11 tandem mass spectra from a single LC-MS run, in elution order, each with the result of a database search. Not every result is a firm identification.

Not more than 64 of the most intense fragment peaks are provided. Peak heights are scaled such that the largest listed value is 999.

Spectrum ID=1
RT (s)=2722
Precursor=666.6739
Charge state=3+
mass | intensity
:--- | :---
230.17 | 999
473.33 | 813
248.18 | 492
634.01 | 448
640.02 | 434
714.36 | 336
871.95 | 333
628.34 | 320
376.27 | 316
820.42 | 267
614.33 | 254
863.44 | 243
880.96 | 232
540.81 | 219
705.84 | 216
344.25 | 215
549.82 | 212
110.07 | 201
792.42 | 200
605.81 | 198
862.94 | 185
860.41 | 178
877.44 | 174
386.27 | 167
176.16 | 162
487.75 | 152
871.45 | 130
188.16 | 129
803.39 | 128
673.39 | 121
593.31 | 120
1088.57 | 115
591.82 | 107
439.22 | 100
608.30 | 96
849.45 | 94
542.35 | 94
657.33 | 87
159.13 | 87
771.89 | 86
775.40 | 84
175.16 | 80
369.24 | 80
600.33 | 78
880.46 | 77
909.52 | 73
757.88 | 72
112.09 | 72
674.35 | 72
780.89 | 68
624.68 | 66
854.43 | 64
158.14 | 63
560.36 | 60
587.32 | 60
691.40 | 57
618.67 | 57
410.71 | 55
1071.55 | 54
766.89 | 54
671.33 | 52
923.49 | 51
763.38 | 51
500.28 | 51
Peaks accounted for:
376.27: y1
473.33: y2
386.27: b1
820.42: b5
410.71: b5^2
877.44: b6
439.22: b6^2
487.75: b7^2
1071.55: b8
614.33: b9^2
542.35: y3-98
673.39: y4-98
540.81: y8-98^2
757.88: y12-98^2
500.28: b2-17
587.32: b3-17
674.35: b4-17
803.39: b5-17
860.41: b6-17
605.81: b9-17^2
671.33: b10-17^2
714.36: b11-98^2
792.42: a5
849.45: a6
634.01: prec-98^3
112.09: imm R-17
230.17: intact tag
Suggested sequence: [TMT6plex]-RMSSEGPPRMS[Phospho]PK[TMT6plex]
Estimated confidence: 99%
Explained intensity: 52%
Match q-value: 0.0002
Source protein: Ataxin-2 (ATXN2, Q99700)
Taxon: Homo sapiens
Precursor neutral mass: 1997.000 Da

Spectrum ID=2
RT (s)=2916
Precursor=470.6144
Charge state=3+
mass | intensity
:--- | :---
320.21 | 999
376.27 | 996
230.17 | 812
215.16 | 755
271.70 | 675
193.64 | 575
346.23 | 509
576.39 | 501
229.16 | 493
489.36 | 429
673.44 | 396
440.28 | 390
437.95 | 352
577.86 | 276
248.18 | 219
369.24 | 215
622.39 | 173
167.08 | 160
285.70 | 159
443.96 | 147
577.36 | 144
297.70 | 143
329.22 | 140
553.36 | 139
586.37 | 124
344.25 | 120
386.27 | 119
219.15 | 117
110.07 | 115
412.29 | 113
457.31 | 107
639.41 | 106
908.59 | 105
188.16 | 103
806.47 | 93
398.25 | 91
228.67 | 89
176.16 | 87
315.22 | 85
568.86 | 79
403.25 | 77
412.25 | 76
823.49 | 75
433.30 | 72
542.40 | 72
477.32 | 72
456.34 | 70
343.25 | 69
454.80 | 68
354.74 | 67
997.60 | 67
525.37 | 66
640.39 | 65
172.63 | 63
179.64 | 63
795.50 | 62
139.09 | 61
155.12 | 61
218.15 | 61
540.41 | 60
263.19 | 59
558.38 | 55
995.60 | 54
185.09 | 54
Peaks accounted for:
376.27: y1
489.36: y2
576.39: y3
673.44: y4
386.27: b1
193.64: b1^2
457.31: b2
229.16: b2^2
285.70: b3^2
558.38: y3-18
440.28: b2-17
553.36: b3-17
639.41: b4-98
320.21: b4-98^2
823.49: b6-98
412.25: b6-98^2
542.40: a3
437.95: prec-98^3
167.08: PS-18 internal
185.09: PS internal
230.17: intact tag
Suggested sequence: [TMT6plex]-RAIS[Phospho]PSIK[TMT6plex]
Estimated confidence: 99%
Explained intensity: 54%
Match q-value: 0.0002
Source protein: Integrator complex subunit 1 (INTS1, Q8N201)
Taxon: Homo sapiens
Precursor neutral mass: 1408.821 Da

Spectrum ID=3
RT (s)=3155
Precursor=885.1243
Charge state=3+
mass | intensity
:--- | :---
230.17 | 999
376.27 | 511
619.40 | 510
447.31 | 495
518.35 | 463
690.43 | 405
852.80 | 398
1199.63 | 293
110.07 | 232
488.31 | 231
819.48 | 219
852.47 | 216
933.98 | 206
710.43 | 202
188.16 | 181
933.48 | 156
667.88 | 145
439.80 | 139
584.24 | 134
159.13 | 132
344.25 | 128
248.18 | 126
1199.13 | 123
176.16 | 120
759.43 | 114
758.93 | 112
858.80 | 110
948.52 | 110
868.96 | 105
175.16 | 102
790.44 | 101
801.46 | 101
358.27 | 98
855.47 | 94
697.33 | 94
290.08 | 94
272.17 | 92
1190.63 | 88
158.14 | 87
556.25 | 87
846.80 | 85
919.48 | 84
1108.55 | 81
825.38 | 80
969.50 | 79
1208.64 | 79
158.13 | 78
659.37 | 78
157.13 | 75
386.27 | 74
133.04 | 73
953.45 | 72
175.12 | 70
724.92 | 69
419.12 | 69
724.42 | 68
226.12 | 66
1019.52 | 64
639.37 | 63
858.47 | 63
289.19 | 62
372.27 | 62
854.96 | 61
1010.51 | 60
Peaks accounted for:
376.27: y1
447.31: y2
518.35: y3
619.40: y4
690.43: y5
819.48: y6
948.52: y7
1108.55: y8
386.27: b1
372.27: b2^2
801.46: y6-18
488.31: b4-98^2
639.37: b8-98^2
667.88: b9-98^2
724.42: b10-98^2
868.96: b12-98^2
933.48: b13-98^2
1019.52: b15-98^2
852.47: prec-98^3
290.08: C[Carbamidomethyl]E internal
419.12: C[Carbamidomethyl]EE internal
133.04: imm C(cam)
230.17: intact tag
724.92: b10-98^2 isotope
852.80: prec-98^3 isotope
933.98: b13-98^2 isotope
Suggested sequence: [TMT6plex]-RK[TMT6plex]YS[Phospho]ASSGGLC[Carbamidomethyl]EEATAAK[TMT6plex]
Estimated confidence: 90%
Next best: [TMT6plex]-RK[TMT6plex]YSASS[Phospho]GGLC[Carbamidomethyl]EEATAAK[TMT6plex] (prob. 5%)
These differ only in where the modification sits.
Explained intensity: 59%
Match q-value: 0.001
Source protein: Mediator of RNA polymerase II transcription subunit 13 (MED13, Q9UHV7)
Taxon: Homo sapiens
Precursor neutral mass: 2652.351 Da

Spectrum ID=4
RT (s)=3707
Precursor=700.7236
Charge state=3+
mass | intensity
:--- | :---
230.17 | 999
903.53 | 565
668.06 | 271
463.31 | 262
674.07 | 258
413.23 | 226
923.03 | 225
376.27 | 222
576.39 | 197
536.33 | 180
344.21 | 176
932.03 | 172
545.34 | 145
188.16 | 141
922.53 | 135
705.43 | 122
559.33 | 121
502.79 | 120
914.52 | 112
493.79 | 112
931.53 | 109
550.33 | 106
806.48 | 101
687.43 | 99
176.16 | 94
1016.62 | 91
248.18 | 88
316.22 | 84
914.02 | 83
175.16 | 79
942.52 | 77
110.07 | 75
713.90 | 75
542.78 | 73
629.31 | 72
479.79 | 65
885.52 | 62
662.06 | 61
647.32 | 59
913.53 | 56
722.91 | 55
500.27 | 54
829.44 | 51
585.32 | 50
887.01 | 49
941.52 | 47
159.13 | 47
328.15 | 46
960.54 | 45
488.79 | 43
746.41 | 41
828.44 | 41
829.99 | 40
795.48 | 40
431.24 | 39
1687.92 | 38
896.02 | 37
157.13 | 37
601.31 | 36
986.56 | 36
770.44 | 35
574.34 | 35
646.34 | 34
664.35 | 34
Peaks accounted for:
376.27: y1
463.31: y2
576.39: y3
705.43: y4
806.48: y5
903.53: y6
1016.62: y7
344.21: b1
431.24: b2
542.78: b5^2
885.52: y6-18
829.99: y11-98^2
413.23: b2-18
500.27: b3-98
629.31: b4-98
986.56: b5-98
493.79: b5-98^2
550.33: b6-98^2
713.90: b9-98^2
770.44: b10-98^2
316.22: a1
668.06: prec-98^3
328.15: PTE internal
230.17: intact tag
Suggested sequence: [TMT6plex]-NSS[Phospho]EK[TMT6plex]LPTELSK[TMT6plex]
Estimated confidence: 60%
Next best: [TMT6plex]-NS[Phospho]SEK[TMT6plex]LPTELSK[TMT6plex] (prob. 40%)
These differ only in where the modification sits.
Source protein: Coilin (COIL, P38432)
Taxon: Homo sapiens
Precursor neutral mass: 2099.149 Da

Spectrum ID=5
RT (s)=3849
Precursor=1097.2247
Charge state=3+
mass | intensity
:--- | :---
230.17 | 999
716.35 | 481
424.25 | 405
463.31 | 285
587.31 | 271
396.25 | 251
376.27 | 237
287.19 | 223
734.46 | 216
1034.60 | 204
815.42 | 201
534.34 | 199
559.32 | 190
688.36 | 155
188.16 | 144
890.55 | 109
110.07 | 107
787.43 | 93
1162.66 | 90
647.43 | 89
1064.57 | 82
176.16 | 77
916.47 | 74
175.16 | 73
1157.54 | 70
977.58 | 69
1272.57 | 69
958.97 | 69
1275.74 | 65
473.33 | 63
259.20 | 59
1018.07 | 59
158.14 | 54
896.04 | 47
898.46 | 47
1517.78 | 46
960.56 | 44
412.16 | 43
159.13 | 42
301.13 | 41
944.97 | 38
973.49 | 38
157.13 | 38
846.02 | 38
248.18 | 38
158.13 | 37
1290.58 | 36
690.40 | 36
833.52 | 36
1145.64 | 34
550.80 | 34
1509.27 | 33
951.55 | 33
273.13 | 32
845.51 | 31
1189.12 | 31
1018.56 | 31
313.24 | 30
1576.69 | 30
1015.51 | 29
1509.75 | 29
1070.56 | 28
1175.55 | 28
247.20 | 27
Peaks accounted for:
376.27: y1
463.31: y2
534.34: y3
647.43: y4
734.46: y5
833.52: y6
890.55: y7
977.58: y8
1034.60: y9
1162.66: y10
1275.74: y11
845.51: y13^2
896.04: y14^2
960.56: y15^2
1018.07: y16^2
287.19: b1
424.25: b2
587.31: b3
716.35: b4
815.42: b5
916.47: b6
973.49: b7
1145.64: y10-17
951.55: y15-18^2
898.46: b6-18
1157.54: b9-98
1272.57: b10-98
958.97: b14-98^2
1015.51: b15-98^2
259.20: a1
396.25: a2
559.32: a3
688.36: a4
787.43: a5
1064.57: prec-98^3
273.13: HY-28 internal
301.13: HY internal
110.07: imm H
230.17: intact tag
846.02: y13^2 isotope
Suggested sequence: [TMT6plex]-GHYEVTGS[Phospho]DDETGK[TMT6plex]LQGSGVSLASK[TMT6plex]
Estimated confidence: 70%
Next best: [TMT6plex]-GHYEVTGSDDET[Phospho]GK[TMT6plex]LQGSGVSLASK[TMT6plex] (prob. 25%)
These differ only in where the modification sits.
Source protein: Neuroblast differentiation-associated protein AHNAK (AHNAK, Q09666)
Taxon: Homo sapiens
Precursor neutral mass: 3288.652 Da

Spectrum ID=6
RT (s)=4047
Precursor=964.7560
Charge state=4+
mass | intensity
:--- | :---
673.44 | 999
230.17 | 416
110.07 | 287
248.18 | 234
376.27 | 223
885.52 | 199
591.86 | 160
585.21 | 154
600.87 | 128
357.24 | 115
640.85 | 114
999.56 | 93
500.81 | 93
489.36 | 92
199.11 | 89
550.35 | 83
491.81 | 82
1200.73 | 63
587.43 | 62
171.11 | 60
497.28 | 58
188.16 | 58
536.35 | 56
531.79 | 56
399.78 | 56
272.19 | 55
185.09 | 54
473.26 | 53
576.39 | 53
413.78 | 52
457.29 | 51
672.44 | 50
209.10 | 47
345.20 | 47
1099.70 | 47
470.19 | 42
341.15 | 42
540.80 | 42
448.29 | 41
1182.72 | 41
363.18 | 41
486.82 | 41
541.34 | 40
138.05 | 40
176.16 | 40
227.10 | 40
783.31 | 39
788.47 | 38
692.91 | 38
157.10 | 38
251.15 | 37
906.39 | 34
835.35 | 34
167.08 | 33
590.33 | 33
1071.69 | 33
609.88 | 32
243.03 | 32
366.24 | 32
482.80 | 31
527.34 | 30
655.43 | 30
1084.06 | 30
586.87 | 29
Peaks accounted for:
376.27: y1
489.36: y2
576.39: y3
673.44: y4
788.47: y5
885.52: y6
999.56: y7
587.43: b1
655.43: y4-18
357.24: b3-98^2
413.78: b4-98^2
457.29: b5-98^2
497.28: b5-18^2
500.81: b6-98^2
540.80: b6-18^2
550.35: b7-98^2
590.33: b7-18^2
1200.73: b8-98
600.87: b8-98^2
640.85: b8-18^2
692.91: b10-98^2
1084.06: b17-98^2
157.10: PS-28 internal
167.08: PS-18 internal
171.11: TP-28 internal
185.09: PS internal
199.11: TP internal
209.10: HA internal
227.10: PE internal
251.15: LH internal
341.15: PEN internal
470.19: PENE internal
585.21: PENED internal
110.07: imm H
230.17: intact tag
Suggested sequence: [TMT6plex]-K[TMT6plex]GS[Phospho]LSSVTPSPTPENEDLHAATVNPDPSLK[TMT6plex]
Estimated confidence: 95%
Explained intensity: 72%
Source protein: Isoform 2 of Amyloid beta precursor protein binding family B member 2 (APBB2, Q92870-2)
Taxon: Homo sapiens
Precursor neutral mass: 3854.995 Da

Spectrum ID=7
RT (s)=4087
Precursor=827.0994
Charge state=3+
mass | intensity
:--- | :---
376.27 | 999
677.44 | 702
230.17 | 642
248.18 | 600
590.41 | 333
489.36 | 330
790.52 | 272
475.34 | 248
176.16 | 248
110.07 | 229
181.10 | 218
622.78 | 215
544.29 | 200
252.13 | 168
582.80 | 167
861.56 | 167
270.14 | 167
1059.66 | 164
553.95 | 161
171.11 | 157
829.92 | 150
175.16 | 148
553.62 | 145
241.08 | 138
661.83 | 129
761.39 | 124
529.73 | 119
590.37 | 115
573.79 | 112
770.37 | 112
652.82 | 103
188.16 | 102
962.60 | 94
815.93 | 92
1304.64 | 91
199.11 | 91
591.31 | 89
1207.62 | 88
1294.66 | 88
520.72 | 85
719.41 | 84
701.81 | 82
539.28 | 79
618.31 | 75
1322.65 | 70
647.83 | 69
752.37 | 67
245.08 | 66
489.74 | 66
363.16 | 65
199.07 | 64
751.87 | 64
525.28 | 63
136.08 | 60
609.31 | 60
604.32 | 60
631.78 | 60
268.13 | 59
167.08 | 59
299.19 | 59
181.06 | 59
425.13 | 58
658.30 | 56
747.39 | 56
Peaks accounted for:
376.27: y1
489.36: y2
590.41: y3
677.44: y4
790.52: y5
861.56: y6
962.60: y7
1059.66: y8
363.16: b4^2
631.78: b9^2
489.74: b7-98^2
529.73: b7-18^2
539.28: b8-98^2
582.80: b9-98^2
622.78: b9-18^2
618.31: b10-98^2
658.30: b10-18^2
1322.65: b11-98
661.83: b11-98^2
701.81: b11-18^2
171.11: PT-28 internal
181.10: PT-18 internal
199.11: PT internal
252.13: PTA-18 internal
270.14: PTA internal
136.08: imm Y
230.17: intact tag
Suggested sequence: [TMT6plex]-S[Phospho]GRDYSTVSASPTALSTLK[TMT6plex]
Estimated confidence: 65%
Next best: [TMT6plex]-SGRDYS[Phospho]TVSASPTALSTLK[TMT6plex] (prob. 20%); [TMT6plex]-SGRDYST[Phospho]VSASPTALSTLK[TMT6plex] (prob. 15%)
These differ only in where the modification sits.
Source protein: Rho guanine nucleotide exchange factor 5 (ARHGEF5, Q12774)
Taxon: Homo sapiens
Precursor neutral mass: 2478.276 Da

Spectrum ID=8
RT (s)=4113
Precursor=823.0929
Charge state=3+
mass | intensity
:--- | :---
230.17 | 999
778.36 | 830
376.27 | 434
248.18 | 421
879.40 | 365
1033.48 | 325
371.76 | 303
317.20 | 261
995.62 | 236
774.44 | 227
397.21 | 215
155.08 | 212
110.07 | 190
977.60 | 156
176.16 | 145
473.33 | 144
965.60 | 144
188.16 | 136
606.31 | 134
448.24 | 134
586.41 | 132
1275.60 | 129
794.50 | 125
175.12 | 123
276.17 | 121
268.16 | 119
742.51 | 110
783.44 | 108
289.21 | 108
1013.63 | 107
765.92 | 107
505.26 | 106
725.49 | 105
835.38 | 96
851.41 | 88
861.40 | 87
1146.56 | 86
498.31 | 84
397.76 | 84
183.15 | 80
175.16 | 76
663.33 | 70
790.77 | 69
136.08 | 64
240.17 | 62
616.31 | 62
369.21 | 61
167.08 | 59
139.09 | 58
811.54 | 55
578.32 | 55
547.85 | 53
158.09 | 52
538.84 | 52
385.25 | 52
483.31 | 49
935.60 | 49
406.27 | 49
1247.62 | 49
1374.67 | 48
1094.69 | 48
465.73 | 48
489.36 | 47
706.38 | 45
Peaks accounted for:
376.27: y1
742.51: y4
371.76: y4^2
317.20: b1
448.24: b2
505.26: b3
606.31: b4
663.33: b5
778.36: b6
879.40: b7
1033.48: b9
1146.56: b10
1275.60: b11
1374.67: b12
725.49: y4-17
811.54: y5-98
406.27: y5-98^2
995.62: y7-98
498.31: y7-98^2
1094.69: y8-98
547.85: y8-98^2
861.40: b7-18
289.21: a1
578.32: a4
851.41: a7
1247.62: a11
155.08: PG internal
268.16: PGL internal
369.21: TPGL internal
397.21: PGLE internal
230.17: intact tag
Suggested sequence: [TMT6plex]-SMGTGDTPGLEVPSS[Phospho]PLRK[TMT6plex]
Estimated confidence: 98%
Explained intensity: 63%
Source protein: Zinc finger C3HC-type protein 1 (ZC3HC1, Q86WB0)
Taxon: Homo sapiens
Precursor neutral mass: 2466.257 Da

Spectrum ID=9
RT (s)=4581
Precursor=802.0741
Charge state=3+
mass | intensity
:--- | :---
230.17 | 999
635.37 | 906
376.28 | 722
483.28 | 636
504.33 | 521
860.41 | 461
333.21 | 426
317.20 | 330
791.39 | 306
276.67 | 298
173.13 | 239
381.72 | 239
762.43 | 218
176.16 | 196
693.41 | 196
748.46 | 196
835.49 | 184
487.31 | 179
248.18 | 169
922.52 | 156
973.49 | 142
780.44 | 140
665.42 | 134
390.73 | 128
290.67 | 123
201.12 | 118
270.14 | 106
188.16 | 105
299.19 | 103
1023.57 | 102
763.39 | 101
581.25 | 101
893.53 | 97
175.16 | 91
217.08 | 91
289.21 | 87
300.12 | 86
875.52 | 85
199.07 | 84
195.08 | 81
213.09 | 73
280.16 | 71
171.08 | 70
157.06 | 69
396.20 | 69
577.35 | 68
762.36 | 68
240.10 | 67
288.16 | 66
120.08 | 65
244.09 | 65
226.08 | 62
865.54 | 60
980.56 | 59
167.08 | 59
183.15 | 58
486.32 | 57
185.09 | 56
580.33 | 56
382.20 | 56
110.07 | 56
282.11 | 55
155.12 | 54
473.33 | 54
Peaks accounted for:
376.28: y1
504.33: y2
635.37: y3
748.46: y4
835.49: y5
922.52: y6
1023.57: y7
317.20: b1
581.25: b3
791.39: b5
486.32: y2-18
487.31: y2-17
483.28: b3-98
580.33: b4-98
693.41: b5-98
780.44: b6-98
860.41: b6-18
893.53: b7-98
973.49: b7-18
980.56: b8-98
289.21: a1
173.13: IS-28 internal
199.07: SE-18 internal
201.12: IS internal
217.08: SE internal
270.14: SIS-18 internal
288.16: SIS internal
230.17: intact tag
Suggested sequence: [TMT6plex]-SPS[Phospho]PISISSSETSSIMQK[TMT6plex]
Estimated confidence: 95%
Explained intensity: 66%
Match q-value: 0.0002
Source protein: Centrosome-associated protein 350 (CEP350, Q5VT06)
Taxon: Homo sapiens
Precursor neutral mass: 2403.200 Da

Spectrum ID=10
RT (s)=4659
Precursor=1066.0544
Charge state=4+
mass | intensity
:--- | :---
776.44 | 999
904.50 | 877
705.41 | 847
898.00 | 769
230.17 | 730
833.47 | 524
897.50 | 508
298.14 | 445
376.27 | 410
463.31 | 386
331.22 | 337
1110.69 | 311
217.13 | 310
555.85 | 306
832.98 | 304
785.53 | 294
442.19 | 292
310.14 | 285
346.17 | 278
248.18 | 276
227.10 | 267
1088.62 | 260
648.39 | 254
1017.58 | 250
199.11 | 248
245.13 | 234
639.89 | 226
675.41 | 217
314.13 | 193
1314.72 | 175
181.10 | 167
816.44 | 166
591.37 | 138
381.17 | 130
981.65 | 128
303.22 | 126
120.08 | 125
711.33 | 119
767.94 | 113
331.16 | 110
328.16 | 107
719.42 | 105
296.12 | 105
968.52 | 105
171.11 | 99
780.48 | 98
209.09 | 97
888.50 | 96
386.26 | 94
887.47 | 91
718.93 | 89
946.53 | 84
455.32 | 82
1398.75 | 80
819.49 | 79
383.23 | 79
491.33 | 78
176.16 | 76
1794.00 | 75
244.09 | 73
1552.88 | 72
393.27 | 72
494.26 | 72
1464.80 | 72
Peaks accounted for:
376.27: y1
463.31: y2
591.37: y3
648.39: y4
705.41: y5
833.47: y6
904.50: y7
1017.58: y8
1088.62: y9
1314.72: y11
331.22: b1
785.53: b3
393.27: b3^2
981.65: b5
491.33: b5^2
1110.69: b6
555.85: b6^2
639.89: b8^2
675.41: b9^2
718.93: b10^2
776.44: b11^2
832.98: b12^2
1794.00: b13
897.50: b13^2
816.44: y6-17
887.47: y7-17
888.50: b13-18^2
303.22: a1
171.11: PT-28 internal
181.10: PT-18 internal
199.11: PT internal
209.09: EP-18 internal
217.13: PF-28 internal
227.10: EP internal
244.09: DQ internal
245.13: PF internal
296.12: PTD-18 internal
298.14: EPA internal
314.13: PTD internal
442.19: PTDQ internal
455.32: PK[TMT6plex] internal
494.26: PVEPA internal
780.48: PK[TMT6plex]PVE internal
120.08: imm F
230.17: intact tag
719.42: b10^2 isotope
898.00: b13^2 isotope
Suggested sequence: [TMT6plex]-TPK[TMT6plex]PVEPAASDLEPFT[Phospho]PTDQSVTPEAIAQGGQSK[TMT6plex]
Estimated confidence: 45%
Next best: [TMT6plex]-TPK[TMT6plex]PVEPAASDLEPFTPTDQSVT[Phospho]PEAIAQGGQSK[TMT6plex] (prob. 30%); [TMT6plex]-TPK[TMT6plex]PVEPAASDLEPFTPTDQS[Phospho]VTPEAIAQGGQSK[TMT6plex] (prob. 10%); [TMT6plex]-TPK[TMT6plex]PVEPAASDLEPFTPT[Phospho]DQSVTPEAIAQGGQSK[TMT6plex] (prob. 10%)
These differ only in where the modification sits.
Source protein: Mediator of DNA damage checkpoint protein 1 (MDC1, Q14676)
Taxon: Homo sapiens
Precursor neutral mass: 4260.188 Da

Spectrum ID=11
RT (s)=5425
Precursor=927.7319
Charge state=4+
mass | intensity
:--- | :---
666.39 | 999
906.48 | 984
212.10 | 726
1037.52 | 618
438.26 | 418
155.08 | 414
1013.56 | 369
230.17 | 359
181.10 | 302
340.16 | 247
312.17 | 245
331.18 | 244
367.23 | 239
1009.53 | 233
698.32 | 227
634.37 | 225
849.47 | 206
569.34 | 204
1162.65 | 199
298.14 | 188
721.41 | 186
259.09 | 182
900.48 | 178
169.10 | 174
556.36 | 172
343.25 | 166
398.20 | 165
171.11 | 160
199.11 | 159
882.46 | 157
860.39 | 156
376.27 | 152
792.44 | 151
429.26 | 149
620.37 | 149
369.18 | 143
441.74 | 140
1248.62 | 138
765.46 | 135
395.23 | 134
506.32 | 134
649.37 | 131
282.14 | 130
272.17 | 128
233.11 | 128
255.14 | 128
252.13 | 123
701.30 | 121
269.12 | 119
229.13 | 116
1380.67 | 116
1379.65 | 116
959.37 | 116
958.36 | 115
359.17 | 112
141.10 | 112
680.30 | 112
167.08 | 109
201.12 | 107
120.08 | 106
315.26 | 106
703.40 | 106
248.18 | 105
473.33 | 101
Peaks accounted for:
272.17: y2
569.34: y5
666.39: y6
765.46: y7
1162.65: y11
367.23: b1
438.26: b2
900.48: b6
1013.56: b7
255.14: y2-17
649.37: y6-17
882.46: b6-18
441.74: b6-18^2
282.14: PPS internal
298.14: PAE internal
369.18: PAEA internal
395.23: PPSL internal
398.20: PTAQ internal
230.17: intact tag
Suggested sequence: [TMT6plex]-HAPTYTIPLS[Phospho]PVLS[Phospho]PTLPAEAPTAQVPPSLPR
Estimated confidence: 70%
Next best: [TMT6plex]-HAPTYTIPLS[Phospho]PVLSPT[Phospho]LPAEAPTAQVPPSLPR (prob. 15%)
These differ only in where the modification sits.
Source protein: mRNA-decapping enzyme 1A (DCP1A, Q9NPI6)
Taxon: Homo sapiens
Precursor neutral mass: 3706.898 Da

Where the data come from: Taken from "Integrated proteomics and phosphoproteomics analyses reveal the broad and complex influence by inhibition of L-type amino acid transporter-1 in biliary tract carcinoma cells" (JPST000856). The biological source of the sample is Homo sapiens. Enzyme used for proteolysis: trypsin. Instrument = Q Exactive.